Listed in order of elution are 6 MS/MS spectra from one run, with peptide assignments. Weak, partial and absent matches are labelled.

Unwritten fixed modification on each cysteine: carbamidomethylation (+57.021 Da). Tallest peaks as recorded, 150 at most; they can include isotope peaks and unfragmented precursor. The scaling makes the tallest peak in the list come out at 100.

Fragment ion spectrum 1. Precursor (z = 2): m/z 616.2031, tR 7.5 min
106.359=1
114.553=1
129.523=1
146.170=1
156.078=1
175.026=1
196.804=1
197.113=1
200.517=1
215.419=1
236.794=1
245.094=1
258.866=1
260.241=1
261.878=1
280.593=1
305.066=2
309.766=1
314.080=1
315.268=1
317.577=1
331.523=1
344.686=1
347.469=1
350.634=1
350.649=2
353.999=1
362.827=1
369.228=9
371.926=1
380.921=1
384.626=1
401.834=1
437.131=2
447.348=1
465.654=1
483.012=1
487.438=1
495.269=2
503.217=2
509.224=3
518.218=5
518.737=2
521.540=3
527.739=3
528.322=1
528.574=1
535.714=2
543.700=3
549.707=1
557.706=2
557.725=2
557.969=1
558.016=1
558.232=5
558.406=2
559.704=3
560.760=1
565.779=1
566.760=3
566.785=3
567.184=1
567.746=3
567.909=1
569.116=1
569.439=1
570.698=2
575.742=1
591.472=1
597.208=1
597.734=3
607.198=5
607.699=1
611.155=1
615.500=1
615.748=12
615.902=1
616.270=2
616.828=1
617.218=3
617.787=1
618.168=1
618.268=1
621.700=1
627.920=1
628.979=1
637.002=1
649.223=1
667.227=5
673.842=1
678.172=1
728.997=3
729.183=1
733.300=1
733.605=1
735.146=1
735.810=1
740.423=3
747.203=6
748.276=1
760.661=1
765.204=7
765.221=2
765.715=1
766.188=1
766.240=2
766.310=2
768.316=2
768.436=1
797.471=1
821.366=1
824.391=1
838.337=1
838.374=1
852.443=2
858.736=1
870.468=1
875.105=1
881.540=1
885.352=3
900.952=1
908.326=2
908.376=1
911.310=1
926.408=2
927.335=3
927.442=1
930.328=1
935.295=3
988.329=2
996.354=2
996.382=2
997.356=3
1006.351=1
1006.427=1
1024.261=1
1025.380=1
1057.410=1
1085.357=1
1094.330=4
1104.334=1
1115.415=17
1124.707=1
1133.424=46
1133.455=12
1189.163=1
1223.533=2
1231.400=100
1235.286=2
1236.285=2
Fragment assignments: 305.066 b2; 369.228 y3; 518.218 y4-H2O; 607.198 prec-H2O^2+; 607.699 prec-H2O^2+ isotope; 678.172 b6-H2O; 765.204 b7-H3PO4; 927.335 y8; 996.354 y9-H3PO4; 1094.330 y9; 1231.400 prec
Best candidate: HS(ph)CSGSS(ph)PPR
Confidence in the match: uncertain
Next best: HS(ph)CSGS(ph)SPPR, outside chance; HS(ph)CS(ph)GSSPPR, outside chance
Positional isomers that this scan does not fully resolve.

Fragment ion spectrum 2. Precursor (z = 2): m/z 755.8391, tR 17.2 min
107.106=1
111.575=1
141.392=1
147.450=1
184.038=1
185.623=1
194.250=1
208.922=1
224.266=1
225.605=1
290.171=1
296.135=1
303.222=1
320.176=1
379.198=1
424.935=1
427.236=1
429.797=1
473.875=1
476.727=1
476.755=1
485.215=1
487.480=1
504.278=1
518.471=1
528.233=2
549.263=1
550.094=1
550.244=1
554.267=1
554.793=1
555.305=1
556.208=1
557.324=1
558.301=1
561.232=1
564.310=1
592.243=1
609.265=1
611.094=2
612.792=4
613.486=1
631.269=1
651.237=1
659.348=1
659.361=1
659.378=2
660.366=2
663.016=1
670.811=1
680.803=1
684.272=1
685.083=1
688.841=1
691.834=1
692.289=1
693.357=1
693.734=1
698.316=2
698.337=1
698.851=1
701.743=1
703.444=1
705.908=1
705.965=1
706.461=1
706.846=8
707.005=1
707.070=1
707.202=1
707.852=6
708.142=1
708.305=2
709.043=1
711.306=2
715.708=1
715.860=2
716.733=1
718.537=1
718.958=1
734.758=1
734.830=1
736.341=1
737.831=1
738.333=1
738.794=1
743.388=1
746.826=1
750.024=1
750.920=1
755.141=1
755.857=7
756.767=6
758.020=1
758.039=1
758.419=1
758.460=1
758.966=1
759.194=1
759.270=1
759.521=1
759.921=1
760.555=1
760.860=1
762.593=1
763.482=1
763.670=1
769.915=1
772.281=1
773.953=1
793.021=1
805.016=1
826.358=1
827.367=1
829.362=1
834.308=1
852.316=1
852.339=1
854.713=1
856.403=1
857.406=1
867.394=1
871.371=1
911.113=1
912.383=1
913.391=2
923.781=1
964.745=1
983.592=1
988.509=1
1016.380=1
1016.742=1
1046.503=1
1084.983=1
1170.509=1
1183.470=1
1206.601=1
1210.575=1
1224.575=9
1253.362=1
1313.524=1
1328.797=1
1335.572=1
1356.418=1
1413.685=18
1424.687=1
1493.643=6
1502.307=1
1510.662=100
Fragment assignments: 612.792 y11^2+; 659.361 y6; 706.846 prec-H3PO4^2+; 746.826 prec-H2O^2+; 826.358 y7; 834.308 b8-H2O; 852.316 b8; 913.391 y8; 1224.575 y11; 1510.662 prec
Best candidate: GNDPLTSS(ph)PGRSSR
Confidence in the match: uncertain
Next best: GNDPLTS(ph)SPGRSSR, outside chance
Positional isomers that this scan does not fully resolve.

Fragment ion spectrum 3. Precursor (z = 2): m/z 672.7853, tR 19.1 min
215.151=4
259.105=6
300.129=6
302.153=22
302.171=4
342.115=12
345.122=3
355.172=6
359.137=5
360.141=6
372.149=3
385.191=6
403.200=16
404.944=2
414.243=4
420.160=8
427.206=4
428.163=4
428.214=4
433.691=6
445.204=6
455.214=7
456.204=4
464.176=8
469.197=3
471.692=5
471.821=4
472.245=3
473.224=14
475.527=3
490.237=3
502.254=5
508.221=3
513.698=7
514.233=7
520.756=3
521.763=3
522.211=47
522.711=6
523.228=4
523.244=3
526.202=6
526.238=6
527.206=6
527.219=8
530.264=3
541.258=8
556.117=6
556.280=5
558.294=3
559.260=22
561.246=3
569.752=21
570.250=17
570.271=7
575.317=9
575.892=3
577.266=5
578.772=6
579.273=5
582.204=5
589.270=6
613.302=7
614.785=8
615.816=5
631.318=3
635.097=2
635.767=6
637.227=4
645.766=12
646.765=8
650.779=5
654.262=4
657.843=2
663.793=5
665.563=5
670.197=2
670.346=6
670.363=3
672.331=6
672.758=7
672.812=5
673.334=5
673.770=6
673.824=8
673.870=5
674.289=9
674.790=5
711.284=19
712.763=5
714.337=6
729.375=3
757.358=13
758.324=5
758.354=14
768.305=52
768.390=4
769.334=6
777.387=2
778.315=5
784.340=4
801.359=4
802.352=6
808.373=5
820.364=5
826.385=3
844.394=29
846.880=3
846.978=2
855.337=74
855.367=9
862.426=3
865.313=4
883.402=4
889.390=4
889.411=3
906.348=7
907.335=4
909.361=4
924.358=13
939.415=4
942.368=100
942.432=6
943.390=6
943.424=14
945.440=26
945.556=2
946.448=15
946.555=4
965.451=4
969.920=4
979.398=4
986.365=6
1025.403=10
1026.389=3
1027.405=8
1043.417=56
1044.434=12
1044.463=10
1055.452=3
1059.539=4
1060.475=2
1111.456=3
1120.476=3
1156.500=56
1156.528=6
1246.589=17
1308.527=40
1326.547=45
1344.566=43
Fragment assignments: 302.153 b3; 302.171 int LTS; 385.191 b4-H2O; 403.200 b4; 471.692 y9^2+; 473.224 y10-H3PO4^2+; 490.237 b5; 513.698 y10-NH3^2+; 522.211 y10^2+; 522.711 y10^2+ isotope; 526.202 y4; 556.280 y5-H3PO4; 559.260 b6-H2O; 569.752 y11-H2O^2+; 570.250 y11-H2O^2+ isotope; 577.266 b6; 613.302 y6-H3PO4; 635.767 y12-NH3^2+; 654.262 y5; 711.284 y6; 757.358 y8-H3PO4; 768.305 y7; 801.359 b9-H2O; 844.394 y9-H3PO4; 855.337 y8; 924.358 y9-H2O; 942.368 y9; 945.440 y10-H3PO4; 946.448 y10-H3PO4 isotope; 986.365 b10; 1025.403 y10-H2O; 1026.389 y10-NH3; 1043.417 y10; 1156.500 y11; 1344.566 prec
Best candidate: GMLTSSGGQS(ph)PSR
Confidence in the match: favoured
Next best: GMLTSSGGQSPS(ph)R, outside chance
Positional isomers that this scan does not fully resolve.

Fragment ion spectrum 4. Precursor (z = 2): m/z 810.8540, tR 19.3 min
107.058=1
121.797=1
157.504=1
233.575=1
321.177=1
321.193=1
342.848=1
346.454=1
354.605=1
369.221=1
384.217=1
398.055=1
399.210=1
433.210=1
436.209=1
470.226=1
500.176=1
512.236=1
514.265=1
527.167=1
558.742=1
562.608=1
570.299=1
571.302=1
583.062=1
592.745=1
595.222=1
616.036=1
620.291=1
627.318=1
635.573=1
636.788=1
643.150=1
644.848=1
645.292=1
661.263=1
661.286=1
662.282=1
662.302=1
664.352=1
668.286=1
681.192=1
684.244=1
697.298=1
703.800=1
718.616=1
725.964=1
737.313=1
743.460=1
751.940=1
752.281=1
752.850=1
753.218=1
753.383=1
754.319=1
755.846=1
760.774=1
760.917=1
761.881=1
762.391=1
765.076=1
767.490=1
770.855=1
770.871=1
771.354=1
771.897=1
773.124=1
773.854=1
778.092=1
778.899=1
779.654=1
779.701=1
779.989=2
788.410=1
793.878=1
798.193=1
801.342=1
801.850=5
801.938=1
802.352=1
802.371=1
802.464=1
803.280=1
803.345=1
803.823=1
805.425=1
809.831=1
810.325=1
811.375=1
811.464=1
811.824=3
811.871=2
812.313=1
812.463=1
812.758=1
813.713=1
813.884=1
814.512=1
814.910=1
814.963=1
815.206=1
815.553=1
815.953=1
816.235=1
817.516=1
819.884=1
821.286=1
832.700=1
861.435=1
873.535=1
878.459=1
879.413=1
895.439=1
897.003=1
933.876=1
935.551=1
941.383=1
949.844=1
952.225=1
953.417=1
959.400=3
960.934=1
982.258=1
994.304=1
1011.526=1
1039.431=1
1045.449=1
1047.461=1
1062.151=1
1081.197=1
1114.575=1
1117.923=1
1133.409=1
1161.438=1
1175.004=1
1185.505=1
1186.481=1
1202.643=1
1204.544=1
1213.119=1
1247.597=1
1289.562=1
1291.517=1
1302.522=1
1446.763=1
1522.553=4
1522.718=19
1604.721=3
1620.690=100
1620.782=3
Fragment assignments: 321.177 y3; 436.209 y4; 570.299 b6-H2O; 627.318 b7-H2O; 645.292 b13-H3PO4^2+; 662.302 y6; 801.850 prec-H2O^2+; 802.352 prec-H2O^2+ isotope; 861.435 b9-H3PO4; 941.383 b9-H2O; 959.400 b9; 1039.431 b10-NH3; 1185.505 b11; 1289.562 b13-H3PO4; 1620.690 prec
Best candidate: ASSRVSGS(ph)FPEDSSK
Confidence in the match: outside chance
Next best: ASSRVS(ph)GSFPEDSSK, outside chance; ASS(ph)RVSGSFPEDSSK, outside chance; AS(ph)SRVSGSFPEDSSK, outside chance
Positional isomers that this scan does not fully resolve.

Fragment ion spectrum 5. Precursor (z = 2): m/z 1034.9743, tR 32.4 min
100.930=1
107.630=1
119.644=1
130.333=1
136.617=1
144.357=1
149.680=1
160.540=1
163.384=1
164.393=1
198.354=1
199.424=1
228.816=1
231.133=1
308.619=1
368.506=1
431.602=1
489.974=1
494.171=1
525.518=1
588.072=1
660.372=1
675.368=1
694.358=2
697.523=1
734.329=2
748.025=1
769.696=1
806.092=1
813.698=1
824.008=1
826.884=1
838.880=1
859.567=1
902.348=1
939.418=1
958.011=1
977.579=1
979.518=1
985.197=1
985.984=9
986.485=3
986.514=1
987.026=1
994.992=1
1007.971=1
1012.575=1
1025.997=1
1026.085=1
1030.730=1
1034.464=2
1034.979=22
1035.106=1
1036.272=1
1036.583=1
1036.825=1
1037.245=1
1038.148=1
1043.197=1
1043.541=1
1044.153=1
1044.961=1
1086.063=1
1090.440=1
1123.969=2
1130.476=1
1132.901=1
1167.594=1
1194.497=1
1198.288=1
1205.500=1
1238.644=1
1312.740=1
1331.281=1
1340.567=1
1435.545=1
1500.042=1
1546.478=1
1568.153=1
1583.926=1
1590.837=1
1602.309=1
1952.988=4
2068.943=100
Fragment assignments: 734.329 y7-NH3; 979.518 b10; 985.984 prec-H3PO4^2+; 986.485 prec-H3PO4^2+ isotope; 1034.979 prec^2+; 1090.440 y10; 1340.567 y12; 2068.943 prec
Best candidate: GSVILDSGHLS(ph)TASSSDDLK
Confidence in the match: outside chance
Next best: GSVILDSGHLSTASSS(ph)DDLK, outside chance; GSVILDSGHLSTAS(ph)SSDDLK, outside chance; GSVILDSGHLSTASS(ph)SDDLK, outside chance
Positional isomers that this scan does not fully resolve.

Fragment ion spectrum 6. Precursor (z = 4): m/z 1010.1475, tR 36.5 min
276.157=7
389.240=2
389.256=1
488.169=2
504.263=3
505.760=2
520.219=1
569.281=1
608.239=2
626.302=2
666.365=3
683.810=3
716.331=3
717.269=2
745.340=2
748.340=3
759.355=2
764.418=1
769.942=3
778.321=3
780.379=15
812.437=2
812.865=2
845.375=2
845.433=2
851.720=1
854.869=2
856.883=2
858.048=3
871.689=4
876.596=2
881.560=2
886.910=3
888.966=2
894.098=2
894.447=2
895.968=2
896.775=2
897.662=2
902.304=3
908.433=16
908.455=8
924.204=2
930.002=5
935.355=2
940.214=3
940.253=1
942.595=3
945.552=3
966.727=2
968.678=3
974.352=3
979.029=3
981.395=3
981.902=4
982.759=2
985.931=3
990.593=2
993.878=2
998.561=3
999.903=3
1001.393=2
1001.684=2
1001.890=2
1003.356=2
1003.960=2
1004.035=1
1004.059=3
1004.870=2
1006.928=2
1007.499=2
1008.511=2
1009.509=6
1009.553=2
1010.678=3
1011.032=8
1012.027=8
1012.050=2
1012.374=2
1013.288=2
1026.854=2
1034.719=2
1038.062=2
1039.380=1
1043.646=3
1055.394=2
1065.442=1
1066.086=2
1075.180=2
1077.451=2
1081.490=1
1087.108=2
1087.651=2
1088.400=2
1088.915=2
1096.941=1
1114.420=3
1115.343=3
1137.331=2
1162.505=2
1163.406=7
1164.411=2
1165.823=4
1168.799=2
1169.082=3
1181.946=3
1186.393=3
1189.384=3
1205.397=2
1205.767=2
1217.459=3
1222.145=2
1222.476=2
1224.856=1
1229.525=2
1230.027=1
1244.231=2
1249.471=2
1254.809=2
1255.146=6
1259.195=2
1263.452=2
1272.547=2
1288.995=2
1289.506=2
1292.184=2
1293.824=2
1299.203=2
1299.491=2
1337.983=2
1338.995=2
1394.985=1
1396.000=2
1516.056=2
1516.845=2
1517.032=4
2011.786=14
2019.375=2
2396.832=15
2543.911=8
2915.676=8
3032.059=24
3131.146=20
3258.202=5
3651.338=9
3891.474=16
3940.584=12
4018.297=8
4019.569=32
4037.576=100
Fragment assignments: 276.157 y2; 389.240 y3; 504.263 y8^2+; 780.379 y6; 812.865 y13-NH3^2+; 856.883 y14^2+; 896.775 b15-H2O^2+; 908.433 y7; 930.002 b24^3+; 966.727 y25^3+; 1007.499 y8; 1008.511 y8 isotope; 1026.854 b17^2+; 1114.420 b20-H3PO4^2+; 1163.406 b20^2+; 1229.525 y21^2+; 1230.027 y21^2+ isotope; 1254.809 b32^3+; 1255.146 b32^3+ isotope; 1263.452 b22-H2O^2+; 1516.056 b26^2+; 2396.832 b21; 2543.911 b22; 3258.202 b28; 3891.474 b33; 4037.576 prec
Best candidate: RSDVQEES(ph)EGS(ph)DTDDNKDSAAFEDNEVQDEFLEK
Confidence in the match: outside chance
Next best: RSDVQEESEGS(ph)DT(ph)DDNKDSAAFEDNEVQDEFLEK, outside chance; RSDVQEES(ph)EGSDT(ph)DDNKDSAAFEDNEVQDEFLEK, outside chance; RS(ph)DVQEESEGS(ph)DTDDNKDSAAFEDNEVQDEFLEK, outside chance
Positional isomers that this scan does not fully resolve.

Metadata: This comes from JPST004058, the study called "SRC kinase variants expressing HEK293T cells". Source organism: Homo sapiens. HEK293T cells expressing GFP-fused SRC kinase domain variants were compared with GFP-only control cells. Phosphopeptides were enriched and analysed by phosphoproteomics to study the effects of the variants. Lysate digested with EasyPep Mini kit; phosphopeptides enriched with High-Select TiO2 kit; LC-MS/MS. For digestion, trypsin was used.